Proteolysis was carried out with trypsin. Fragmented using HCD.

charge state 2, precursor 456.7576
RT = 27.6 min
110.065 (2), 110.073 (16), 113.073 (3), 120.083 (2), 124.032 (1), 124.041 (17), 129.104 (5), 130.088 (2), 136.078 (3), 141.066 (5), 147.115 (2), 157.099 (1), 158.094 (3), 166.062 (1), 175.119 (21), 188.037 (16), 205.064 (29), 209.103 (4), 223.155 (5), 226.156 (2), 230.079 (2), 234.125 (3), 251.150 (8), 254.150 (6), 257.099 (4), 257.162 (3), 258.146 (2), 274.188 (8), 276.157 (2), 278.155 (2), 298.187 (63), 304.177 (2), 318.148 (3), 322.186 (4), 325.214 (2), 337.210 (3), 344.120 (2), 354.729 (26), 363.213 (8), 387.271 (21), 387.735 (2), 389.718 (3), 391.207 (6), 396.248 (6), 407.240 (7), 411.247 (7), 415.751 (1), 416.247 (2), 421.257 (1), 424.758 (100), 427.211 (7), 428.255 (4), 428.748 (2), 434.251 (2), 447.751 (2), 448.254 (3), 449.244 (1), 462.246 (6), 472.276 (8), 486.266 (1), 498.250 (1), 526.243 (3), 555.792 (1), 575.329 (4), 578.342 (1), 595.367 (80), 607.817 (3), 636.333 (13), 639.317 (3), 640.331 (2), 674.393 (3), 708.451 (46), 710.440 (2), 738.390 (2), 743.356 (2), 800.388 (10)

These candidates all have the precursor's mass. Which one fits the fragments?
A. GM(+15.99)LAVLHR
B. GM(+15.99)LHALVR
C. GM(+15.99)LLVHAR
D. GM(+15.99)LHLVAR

GM(+15.99)LHALVR, listed as B. The number of matched b and y ions is 9 for A, 11 for B, 9 for C and 9 for D.

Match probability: 0.99
Labelled peaks: 175.119 -> y_1 +R; 274.188 -> y_2 +V; 387.271 -> y_3 +L; 595.367 -> y_5 +HA; 298.187 -> y_5++; 708.451 -> y_6 +L; 354.729 -> y_6++; 205.064 -> b_2 +GM(+15.99); 318.148 -> b_3 +L; 526.243 -> b_5 +HA; 738.390 -> b_7 +LV; 158.094 -> y_1-NH3; 257.162 -> y_2-NH3; 578.342 -> y_5-NH3; 141.066 -> b_2-CH4SO; 254.150 -> b_3-CH4SO; 391.207 -> b_4-CH4SO; 462.246 -> b_5-CH4SO; 575.329 -> b_6-CH4SO; 674.393 -> b_7-CH4SO; 498.250 -> a_5; 424.758 -> parent-CH4SO++; 447.751 -> parent-H2O++; 209.103 -> internal-HA; 223.155 -> internal-LH-CO; 251.150 -> internal-LH; 322.186 -> internal-LHA; 421.257 -> internal-HALV; 110.073 -> imm. H; 448.254 -> parent-H2O++ M+1